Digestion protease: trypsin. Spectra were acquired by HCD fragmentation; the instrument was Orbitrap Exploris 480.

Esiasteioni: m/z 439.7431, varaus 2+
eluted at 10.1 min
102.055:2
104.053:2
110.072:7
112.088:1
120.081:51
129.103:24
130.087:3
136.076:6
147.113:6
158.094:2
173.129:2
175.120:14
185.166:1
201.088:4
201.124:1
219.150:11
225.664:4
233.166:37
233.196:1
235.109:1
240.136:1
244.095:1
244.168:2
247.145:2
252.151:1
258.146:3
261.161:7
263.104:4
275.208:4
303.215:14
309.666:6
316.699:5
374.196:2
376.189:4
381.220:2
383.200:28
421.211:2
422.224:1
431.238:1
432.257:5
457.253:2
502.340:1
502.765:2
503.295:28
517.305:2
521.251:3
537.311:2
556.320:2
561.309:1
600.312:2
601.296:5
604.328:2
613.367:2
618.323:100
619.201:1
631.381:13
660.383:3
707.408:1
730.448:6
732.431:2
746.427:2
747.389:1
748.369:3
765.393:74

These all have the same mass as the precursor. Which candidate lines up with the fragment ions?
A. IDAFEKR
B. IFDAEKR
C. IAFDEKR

Final answer: B, IFDAEKR. b and y ion matches: 5 for A, 11 for B and 5 for C.

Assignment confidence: secure
Fragment ions: Imm-E = 102.055, Imm-R-NH3 = 112.088, Imm-F = 120.081, y1-NH3 = 158.094, y1 = 175.120, int. AE = 201.088, a2 = 233.166, int. FD-CO = 235.109, int. EK-H2O = 240.136, y4²⁺ = 252.151, int. EK = 258.146, b2 = 261.161, int. FD = 263.104, y2 = 303.215, y5²⁺ = 309.666, y6-H2O²⁺ = 374.196, b3 = 376.189, y6²⁺ = 383.200, y3 = 432.257, y4 = 503.295, y5-H2O = 600.312, y5-NH3 = 601.296, y5 = 618.323, y6-NH3 = 748.369, y6 = 765.393